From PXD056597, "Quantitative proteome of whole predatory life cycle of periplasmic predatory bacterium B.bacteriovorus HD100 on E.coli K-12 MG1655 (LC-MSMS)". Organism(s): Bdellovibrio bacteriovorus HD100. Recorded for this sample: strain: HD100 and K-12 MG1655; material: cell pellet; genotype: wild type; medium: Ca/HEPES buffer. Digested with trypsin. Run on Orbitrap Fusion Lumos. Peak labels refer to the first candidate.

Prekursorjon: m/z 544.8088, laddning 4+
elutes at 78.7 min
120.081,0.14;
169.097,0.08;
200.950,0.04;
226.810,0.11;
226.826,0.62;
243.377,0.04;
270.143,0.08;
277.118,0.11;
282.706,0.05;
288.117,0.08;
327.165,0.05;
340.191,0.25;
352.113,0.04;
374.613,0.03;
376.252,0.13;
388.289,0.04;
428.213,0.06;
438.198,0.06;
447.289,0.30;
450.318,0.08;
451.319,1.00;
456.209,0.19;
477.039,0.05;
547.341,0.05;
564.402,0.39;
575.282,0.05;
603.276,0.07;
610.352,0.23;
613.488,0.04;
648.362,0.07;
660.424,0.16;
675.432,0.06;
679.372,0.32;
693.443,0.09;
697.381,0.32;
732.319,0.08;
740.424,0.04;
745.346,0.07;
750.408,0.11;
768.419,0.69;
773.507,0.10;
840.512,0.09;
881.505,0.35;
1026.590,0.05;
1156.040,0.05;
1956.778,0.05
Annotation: Imm-F = 120.081; PA internal = 169.097; PAT internal = 270.143; EF internal = 277.118; y2^2+ = 282.706; TGE internal = 288.117; PATG internal = 327.165; b1 = 376.252; b2 = 447.289; y1 = 451.319; PATGE internal = 456.209; y2 = 564.402; PATGEF internal = 603.276; b3 = 610.352; y9^2+ = 648.362; y3-H2O = 675.432; b4-H2O = 679.372; y3 = 693.443; b4 = 697.381; y11^2+ = 740.424; b5-H2O = 750.408; b5 = 768.419; y4 = 840.512; b6 = 881.505; y6 = 1026.590
Proposed peptide: [+304.2071]-AAYSALPATGEFEIK[+304.2071]
Chance of being right: 0.99
Precursor mass error: -0.5 ppm
Share of listed intensity explained: 71%
Bond coverage: 11 of 14
Source protein: Putative membrane protein (yvqG, Q6MHB4)
Position in protein: 176-190
Species: Bdellovibrio bacteriovorus
Order not fixed by the main ion series: P7-T9, G10-E11